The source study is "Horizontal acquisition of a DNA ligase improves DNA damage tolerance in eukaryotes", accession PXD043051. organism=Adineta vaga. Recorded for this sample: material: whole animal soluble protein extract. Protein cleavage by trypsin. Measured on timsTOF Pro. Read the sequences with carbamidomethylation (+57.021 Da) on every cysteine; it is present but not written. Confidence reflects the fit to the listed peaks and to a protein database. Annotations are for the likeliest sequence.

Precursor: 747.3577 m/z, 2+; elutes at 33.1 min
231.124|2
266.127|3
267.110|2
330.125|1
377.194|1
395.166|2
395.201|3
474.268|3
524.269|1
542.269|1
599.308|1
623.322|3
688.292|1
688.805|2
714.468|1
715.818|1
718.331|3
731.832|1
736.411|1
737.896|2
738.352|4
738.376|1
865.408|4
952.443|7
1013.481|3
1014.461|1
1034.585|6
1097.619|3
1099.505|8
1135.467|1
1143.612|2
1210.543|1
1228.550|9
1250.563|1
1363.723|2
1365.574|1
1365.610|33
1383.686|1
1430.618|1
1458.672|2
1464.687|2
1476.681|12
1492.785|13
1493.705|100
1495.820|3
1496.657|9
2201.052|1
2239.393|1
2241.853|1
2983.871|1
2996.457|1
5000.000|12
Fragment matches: 377.19 b3-18, 395.20 b3, 474.27 y4, 524.27 b4-18, 542.27 b4, 718.33 y6, 738.35 prec-18(2+), 865.41 y7, 952.44 y8, 1099.51 y9, 1135.47 b9, 1210.54 y10-18, 1228.55 y10, 1365.61 y11, 1493.71 prec
Match: KHEFSFEDDAIR (prob. 99%)
PTMs: none
Calculated mass: 1492.6947 Da
Precursor error: +4.1 ppm
Order not shown by the fragments: E7-D8, A10-R12